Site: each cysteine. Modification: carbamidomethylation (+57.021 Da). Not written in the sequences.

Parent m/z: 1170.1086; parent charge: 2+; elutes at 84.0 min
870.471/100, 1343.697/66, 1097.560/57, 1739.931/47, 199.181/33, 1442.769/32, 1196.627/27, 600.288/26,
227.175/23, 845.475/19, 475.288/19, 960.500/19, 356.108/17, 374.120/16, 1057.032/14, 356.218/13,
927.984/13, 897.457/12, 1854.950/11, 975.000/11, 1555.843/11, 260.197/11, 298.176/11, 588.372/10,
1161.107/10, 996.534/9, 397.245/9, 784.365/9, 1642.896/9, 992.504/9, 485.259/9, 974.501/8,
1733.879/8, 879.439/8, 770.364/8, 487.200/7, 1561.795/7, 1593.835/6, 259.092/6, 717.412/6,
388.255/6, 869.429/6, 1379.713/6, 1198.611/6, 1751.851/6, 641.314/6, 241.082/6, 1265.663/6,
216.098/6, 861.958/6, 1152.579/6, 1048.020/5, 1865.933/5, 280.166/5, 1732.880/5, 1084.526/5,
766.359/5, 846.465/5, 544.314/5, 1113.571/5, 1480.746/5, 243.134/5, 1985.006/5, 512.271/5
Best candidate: LIEEDPSLVFVHDQELSQIK
Est. probability: 99%
Calculated mass: 2338.2056 Da | Explained intensity: 86% | Bonds covered: 17 of 19 | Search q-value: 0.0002 | Residues whose order the peaks leave open: P6-S7, I19-K20
Interpreted peaks:
870.471/100 [y15^2+], 1343.697/66 [y11], 1097.560/57 [y9], 1739.931/47 [y15], 199.181/33 [a2], 1442.769/32 [y12], 1196.627/27 [y10], 600.288/26 [b5],
227.175/23 [b2], 845.475/19 [y7], 475.288/19 [y4], 960.500/19 [y8], 356.108/17 [int EED-H2O], 374.120/16 [int EED], 1057.032/14 [y18^2+], 356.218/13 [b3],
927.984/13 [y16^2+], 897.457/12 [b8], 1854.950/11 [y16], 975.000/11 [n/a], 1555.843/11 [y13], 260.197/11 [y2], 298.176/11 [int PSL], 588.372/10 [y5],
1161.107/10 [parent-H2O^2+], 996.534/9 [b9], 397.245/9 [int PSLV], 784.365/9 [b7], 1642.896/9 [n/a], 992.504/9 [y17^2+], 485.259/9 [b4], 974.501/8 [n/a],
1733.879/8 [n/a], 879.439/8 [b8-H2O], 770.364/8 [n/a], 487.200/7 [int IEED], 1561.795/7 [n/a], 1593.835/6 [n/a], 259.092/6 [int EE], 717.412/6 [y6],
388.255/6 [y3], 869.429/6 [n/a], 1379.713/6 [b12], 1198.611/6 [n/a], 1751.851/6 [b15], 641.314/6 [n/a], 241.082/6 [int EE-H2O], 1265.663/6 [n/a],
216.098/6 [int SQ], 861.958/6 [y15-NH3^2+], 1152.579/6 [n/a], 1048.020/5 [y18-H2O^2+], 1865.933/5 [n/a], 280.166/5 [int PSL-H2O], 1732.880/5 [n/a], 1084.526/5 [n/a],
766.359/5 [b7-H2O], 846.465/5 [n/a], 544.314/5 [int PSLVF], 1113.571/5 [y19^2+], 1480.746/5 [n/a], 243.134/5 [int IE], 1985.006/5 [n/a], 512.271/5 [n/a]

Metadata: Organism: Methylocystis hydrogenophila. Sample conditions: strain: SC2; material: cells. Enzyme: trypsin. Source instrument: Q Exactive.